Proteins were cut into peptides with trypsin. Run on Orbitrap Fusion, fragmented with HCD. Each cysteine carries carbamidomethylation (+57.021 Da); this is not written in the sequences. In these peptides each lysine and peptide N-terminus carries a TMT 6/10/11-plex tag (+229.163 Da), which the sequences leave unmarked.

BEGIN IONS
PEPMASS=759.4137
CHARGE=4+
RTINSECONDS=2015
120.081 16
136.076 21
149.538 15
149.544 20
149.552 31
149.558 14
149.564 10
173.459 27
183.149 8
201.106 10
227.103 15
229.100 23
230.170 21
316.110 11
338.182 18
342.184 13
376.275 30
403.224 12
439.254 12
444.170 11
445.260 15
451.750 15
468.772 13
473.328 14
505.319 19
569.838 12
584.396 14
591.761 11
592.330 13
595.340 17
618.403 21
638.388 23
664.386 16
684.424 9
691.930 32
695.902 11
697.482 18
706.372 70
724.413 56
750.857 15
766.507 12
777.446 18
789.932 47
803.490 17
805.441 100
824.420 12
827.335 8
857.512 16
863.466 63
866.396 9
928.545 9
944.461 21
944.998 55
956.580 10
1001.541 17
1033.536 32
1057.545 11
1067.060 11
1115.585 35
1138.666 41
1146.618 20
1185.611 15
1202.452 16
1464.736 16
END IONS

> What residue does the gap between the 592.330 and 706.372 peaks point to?
Spacing 114.042 -> asparagine (N), residue mass 114.043.

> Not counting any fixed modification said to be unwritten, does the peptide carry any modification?
Modifications to report: none.

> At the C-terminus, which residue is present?
Lysine, K.

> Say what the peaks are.
376.275 is y_1+, 505.319 is y_2+, 618.403 is y_3+, 803.490 is y_5+, 638.388 is y_7++, 695.902 is y_8++, 724.413 is y_9++, 789.932 is y_10++, 863.466 is y_11++, 944.998 is y_12++, 1001.541 is y_13++, 1067.060 is y_14++, 1115.585 is y_15++, 445.260 is b_2+, 592.330 is b_3+, 706.372 is b_4+, 805.441 is b_5+, 1033.536 is b_7+, 1146.618 is b_8+, 777.446 is a_5+, 201.106 is int. PM-CO, 229.100 is int. PM, 342.184 is int. PML, 120.081 is imm(F), 136.076 is imm(Y), 230.170 is cleaved tag

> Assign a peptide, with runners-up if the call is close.
  SQFNVPMLYFMGDKDGQLEK (confidence 90%)